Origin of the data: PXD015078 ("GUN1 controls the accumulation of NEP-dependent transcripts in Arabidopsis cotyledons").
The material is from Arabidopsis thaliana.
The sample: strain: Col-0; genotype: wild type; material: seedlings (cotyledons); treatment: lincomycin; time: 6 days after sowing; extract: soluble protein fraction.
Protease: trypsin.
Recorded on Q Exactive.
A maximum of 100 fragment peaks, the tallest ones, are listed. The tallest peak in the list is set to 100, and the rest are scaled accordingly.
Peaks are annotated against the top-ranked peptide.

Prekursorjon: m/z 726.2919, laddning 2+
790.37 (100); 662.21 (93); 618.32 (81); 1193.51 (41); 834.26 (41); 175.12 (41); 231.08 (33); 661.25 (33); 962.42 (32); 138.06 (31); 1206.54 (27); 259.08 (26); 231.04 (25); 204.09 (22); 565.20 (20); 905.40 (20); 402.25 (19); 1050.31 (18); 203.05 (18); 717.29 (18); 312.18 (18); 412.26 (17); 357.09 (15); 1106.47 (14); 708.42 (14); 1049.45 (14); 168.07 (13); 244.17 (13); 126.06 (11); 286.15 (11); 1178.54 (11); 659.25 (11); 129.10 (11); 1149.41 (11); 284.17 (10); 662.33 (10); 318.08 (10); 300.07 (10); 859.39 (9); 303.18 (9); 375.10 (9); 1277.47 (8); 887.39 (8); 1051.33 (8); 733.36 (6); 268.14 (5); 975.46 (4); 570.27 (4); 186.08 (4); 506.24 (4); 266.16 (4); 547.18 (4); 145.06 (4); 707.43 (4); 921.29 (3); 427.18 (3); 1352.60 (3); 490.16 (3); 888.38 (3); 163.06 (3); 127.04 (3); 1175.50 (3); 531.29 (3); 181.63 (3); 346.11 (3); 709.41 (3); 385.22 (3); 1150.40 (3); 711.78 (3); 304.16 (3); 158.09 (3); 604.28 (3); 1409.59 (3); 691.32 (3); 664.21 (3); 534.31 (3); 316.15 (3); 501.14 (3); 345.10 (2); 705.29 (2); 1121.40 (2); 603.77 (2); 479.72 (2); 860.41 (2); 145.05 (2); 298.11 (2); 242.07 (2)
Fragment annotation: 175.12 (y1), 303.18 (y2), 402.25 (y3), 531.29 (y4), 618.32 (y5), 733.36 (y6), 790.37 (y7), 887.39 (y8), 1175.50 (y12), 565.20 (b6), 662.21 (b7), 834.26 (b9), 921.29 (b10), 1149.41 (b12), 1277.47 (b13), 158.09 (y1-NH3), 286.15 (y2-NH3), 385.22 (y3-NH3), 259.08 (b2-H2O), 346.11 (b3-H2O), 490.16 (b5-H2O), 547.18 (b6-H2O), 717.29 (precursor-H2O++), 145.06 (int. SG), 316.15 (int. SEV)
Candidates, best first:
1. M[Oxidation]ESGSGN[Ammonia-loss]GDSEVQR (confidence 0.90)
Modified residues: oxidation on M1 and ammonia loss on N7; Elemental formula: C54H86N18O27S; Measured neutral mass: 1450.569 Da